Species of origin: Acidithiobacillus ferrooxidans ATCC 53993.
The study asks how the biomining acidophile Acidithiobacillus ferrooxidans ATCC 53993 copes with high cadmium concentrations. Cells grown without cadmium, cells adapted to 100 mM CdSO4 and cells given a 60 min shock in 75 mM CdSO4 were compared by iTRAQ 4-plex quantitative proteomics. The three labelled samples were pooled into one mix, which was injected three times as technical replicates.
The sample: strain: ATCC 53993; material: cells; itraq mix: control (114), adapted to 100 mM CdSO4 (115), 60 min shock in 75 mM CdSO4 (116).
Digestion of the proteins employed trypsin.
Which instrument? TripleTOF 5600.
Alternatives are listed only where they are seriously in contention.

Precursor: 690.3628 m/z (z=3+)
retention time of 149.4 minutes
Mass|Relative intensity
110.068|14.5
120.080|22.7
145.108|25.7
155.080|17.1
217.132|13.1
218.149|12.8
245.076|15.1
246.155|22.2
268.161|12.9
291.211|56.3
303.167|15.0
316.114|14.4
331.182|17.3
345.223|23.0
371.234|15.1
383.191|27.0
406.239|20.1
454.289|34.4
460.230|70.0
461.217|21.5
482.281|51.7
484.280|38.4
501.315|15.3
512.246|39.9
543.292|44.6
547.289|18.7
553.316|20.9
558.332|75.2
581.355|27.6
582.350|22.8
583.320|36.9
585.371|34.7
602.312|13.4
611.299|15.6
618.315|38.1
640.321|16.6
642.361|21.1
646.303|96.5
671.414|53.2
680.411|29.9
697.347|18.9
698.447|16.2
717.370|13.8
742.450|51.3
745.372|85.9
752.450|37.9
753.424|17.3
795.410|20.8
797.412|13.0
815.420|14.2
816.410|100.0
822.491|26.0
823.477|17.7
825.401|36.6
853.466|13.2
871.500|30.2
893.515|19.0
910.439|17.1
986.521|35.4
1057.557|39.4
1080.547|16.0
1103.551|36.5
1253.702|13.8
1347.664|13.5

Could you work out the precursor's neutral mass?
2068.067 Da, which is the difference m/z − 1.00728 multiplied by 3.

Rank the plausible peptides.
[+144.1021]-WEWVAPVADEALGVQVR (99%)

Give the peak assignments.
145.108 [cleaved tag]; 245.076 [internal DE]; 316.114 [internal ADE]; 331.182 [b1+]; 383.191 [internal PVAD]; 460.230 [b2+]; 484.280 [y4-NH3+]; 501.315 [y4+]; 558.332 [y5+]; 618.315 [a3+]; 646.303 [b3+]; 671.414 [y6+]; 742.450 [y7+]; 745.372 [b4+]; 816.410 [b5+]; 871.500 [y8+]; 986.521 [y9+]; 1057.557 [y10+]

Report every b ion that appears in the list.
b1, b2, b3, b4 and b5.

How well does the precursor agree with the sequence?
Since the calculated m/z is 690.3694, the error works out to -9.6 ppm.